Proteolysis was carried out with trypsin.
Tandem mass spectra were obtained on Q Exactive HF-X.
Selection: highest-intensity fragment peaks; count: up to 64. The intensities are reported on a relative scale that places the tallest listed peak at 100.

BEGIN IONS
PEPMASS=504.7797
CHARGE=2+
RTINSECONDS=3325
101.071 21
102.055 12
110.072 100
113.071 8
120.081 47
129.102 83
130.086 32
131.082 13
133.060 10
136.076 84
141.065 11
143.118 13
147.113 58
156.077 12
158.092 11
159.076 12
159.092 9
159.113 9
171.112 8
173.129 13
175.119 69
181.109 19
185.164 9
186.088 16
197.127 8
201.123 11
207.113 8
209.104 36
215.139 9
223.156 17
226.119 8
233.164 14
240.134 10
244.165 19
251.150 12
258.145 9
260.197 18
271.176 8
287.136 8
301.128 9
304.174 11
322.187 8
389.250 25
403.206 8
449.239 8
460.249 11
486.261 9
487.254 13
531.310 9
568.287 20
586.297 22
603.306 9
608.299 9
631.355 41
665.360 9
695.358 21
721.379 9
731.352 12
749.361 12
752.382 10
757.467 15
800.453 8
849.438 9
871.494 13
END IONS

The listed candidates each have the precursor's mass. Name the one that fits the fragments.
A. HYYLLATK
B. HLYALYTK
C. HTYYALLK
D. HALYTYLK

Answer: D (HALYTYLK). Ion types: b and y; matched: 3 for A, 3 for B, 4 for C and 8 for D.

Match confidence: confident
Matched peaks: 110.072 (imm. H), 129.102 (y1-H2O), 130.086 (y1-NH3), 136.076 (imm. Y), 147.113 (y1), 181.109 (a2), 209.104 (b2), 260.197 (y2), 304.174 (b3-H2O), 322.187 (b3), 449.239 (ALYT internal), 568.287 (b5-H2O), 586.297 (b5), 731.352 (b6-H2O), 749.361 (b6), 800.453 (y6), 871.494 (y7)